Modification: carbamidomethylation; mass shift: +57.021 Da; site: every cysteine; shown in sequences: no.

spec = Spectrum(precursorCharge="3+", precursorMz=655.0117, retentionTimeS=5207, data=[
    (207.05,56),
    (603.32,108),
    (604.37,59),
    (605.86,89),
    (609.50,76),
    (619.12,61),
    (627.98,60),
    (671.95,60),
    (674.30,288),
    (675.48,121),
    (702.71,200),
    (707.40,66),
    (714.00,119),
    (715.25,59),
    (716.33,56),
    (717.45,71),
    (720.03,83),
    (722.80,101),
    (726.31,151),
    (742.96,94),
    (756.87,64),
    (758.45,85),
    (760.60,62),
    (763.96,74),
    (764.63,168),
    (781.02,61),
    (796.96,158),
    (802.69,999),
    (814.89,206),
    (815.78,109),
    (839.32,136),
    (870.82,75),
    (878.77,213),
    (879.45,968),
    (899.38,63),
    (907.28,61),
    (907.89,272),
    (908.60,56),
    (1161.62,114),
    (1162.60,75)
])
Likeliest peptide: DKFLVQSTELKPELQGM 90%
Monoisotopic mass: 1962.0132 Da
Error: +0.0 ppm
Explained intensity: 56%
Protein: Vesicle-associated membrane protein-associated protein scs22 (scs22, Q10484)
Position in protein: 81-97
Taxon: Schizosaccharomyces pombe
Measured neutral mass: 1962.013 Da
Stretches of unproven order: D1-V5, Q6-L10, P12-E13
Ions assigned:
y2: 207.05
y6: 674.30
y7: 802.69
b5: 603.32
b10: 1161.62
b13^2+: 758.45
b14^2+: 814.89
b15^2+: 879.45
b16^2+: 907.89
y12-H2O^2+: 671.95
y6 isotope: 675.48
b10 isotope: 1162.60

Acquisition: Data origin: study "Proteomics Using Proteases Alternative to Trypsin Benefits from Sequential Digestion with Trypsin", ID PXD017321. Material from Schizosaccharomyces pombe OY26 was analysed. Sample conditions: strain: oy26; material: whole cell lysate; extract: in-gel digest with AspN. Digestion enzyme: Asp-N. The fragmentation method was CID, and the measurements were made on LTQ Orbitrap Elite. Expect fragment mass errors of up to 0.5 m/z.